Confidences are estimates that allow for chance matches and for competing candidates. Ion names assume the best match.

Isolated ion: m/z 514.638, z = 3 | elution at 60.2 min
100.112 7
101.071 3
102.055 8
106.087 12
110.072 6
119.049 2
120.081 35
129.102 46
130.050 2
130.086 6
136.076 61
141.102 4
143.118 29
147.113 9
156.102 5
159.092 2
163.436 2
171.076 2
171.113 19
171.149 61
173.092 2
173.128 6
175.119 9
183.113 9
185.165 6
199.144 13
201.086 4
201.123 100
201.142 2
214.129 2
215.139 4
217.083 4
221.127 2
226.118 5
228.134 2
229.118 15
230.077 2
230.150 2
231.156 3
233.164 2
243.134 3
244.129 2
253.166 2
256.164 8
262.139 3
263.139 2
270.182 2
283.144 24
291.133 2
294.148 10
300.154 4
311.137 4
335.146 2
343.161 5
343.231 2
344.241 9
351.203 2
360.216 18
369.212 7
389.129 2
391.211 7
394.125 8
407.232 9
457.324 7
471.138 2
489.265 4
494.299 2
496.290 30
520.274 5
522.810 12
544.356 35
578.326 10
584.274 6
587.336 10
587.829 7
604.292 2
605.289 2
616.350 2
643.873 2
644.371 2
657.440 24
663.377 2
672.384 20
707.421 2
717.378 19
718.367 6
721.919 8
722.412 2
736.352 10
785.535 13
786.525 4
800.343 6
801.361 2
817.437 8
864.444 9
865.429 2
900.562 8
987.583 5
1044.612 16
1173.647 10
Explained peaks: none
Candidate peptides: no peptide assigned
Precursor neutral mass: 1540.892 Da

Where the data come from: Species sampled: Sus scrofa domesticus. Sample conditions: strain: primary endometrial cells; material: extracellular vesicles from cell culture medium; medium: DMEM without fetal bovine serum. Digestion enzyme: trypsin. Source instrument: Q Exactive.